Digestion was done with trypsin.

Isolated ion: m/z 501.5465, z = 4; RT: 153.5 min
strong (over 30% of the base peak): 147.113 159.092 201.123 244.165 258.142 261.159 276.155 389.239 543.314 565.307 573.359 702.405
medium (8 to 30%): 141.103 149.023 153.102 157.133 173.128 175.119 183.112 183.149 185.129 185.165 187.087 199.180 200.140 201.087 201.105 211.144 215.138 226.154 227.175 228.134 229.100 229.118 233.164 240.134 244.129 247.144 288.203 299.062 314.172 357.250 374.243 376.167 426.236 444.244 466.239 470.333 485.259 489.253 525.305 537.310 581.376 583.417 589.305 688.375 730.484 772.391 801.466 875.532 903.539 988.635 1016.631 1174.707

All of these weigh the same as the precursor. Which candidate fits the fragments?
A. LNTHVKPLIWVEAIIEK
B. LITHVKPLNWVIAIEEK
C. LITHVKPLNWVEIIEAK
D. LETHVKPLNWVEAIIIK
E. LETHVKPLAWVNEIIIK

A
b and y ions matched to peaks: 11 for A, 6 for B, 6 for C, 2 for D and 2 for E.

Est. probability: 99%
Fragment annotation:
147.11: y1
159.09: imm W
200.14: a2
228.13: b2
258.14: y2-H2O
276.16: y2
314.17: EAI internal
389.24: y3
466.24: b4
537.31: a5
565.31: b5
573.36: y5
702.41: y6
801.47: y7
903.54: b8
988.64: a9
1016.63: b9